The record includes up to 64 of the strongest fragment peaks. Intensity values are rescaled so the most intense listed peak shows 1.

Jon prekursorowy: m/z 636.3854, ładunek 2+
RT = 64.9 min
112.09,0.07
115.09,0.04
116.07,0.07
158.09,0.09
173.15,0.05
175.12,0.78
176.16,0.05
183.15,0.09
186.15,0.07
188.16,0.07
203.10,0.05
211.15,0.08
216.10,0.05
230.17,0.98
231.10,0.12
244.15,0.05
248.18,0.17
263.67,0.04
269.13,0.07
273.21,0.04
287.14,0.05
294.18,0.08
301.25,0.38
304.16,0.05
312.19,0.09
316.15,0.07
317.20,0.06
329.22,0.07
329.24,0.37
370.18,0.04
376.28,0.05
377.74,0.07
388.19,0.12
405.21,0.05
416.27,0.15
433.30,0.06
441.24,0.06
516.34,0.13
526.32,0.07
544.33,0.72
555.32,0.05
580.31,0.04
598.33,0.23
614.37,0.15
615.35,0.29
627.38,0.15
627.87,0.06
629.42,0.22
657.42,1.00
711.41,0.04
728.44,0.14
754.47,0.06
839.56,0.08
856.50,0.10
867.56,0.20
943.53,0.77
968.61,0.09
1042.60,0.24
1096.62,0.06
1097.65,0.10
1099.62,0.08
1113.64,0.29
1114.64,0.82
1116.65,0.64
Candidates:
  (+229.16)-VSQLPLTER (confidence 99%)
Molecular formula: C53[13C]4H99N14[15N]O17 | Monoisotopic mass: 1270.7448 Da | Error: +9.0 ppm | Intensity explained: 70% | Cleavages seen: 8 of 8 | Protein's organism: Homo sapiens | Measured neutral mass: 1270.756 Da | Peptide ends: one end was not made by the enzyme | Order not fixed by the main ion series: none
Fragment ions:
mz,ion
657.42,b4
230.17,intact tag
175.12,y1
943.53,y8
544.33,b3
301.25,a1
329.24,b1
615.35,y5
598.33,y5-NH3
629.42,a4
867.56,b6
627.38,p-H2O 2+
416.27,b2
728.44,y6
516.34,a3
388.19,y3-NH3
231.10,internal TE
1097.65,b8
856.50,y7
312.19,internal PLT
158.09,y1-NH3
183.15,internal LP-CO
968.61,b7
294.18,internal PLT-H2O
211.15,internal LP
839.56,a6
112.09,immonium R-NH3
526.32,b3-H2O
441.24,internal PLTE
627.87,p-NH3 2+
754.47,b5
216.10,internal SQ
304.16,y2
287.14,y2-NH3
405.21,y3
203.10,internal TE-CO
711.41,y6-NH3

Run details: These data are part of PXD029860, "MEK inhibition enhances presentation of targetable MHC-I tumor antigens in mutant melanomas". Sample source (organism): Homo sapiens. Digestion: trypsin. Acquisition: HCD on Orbitrap Exploris 480.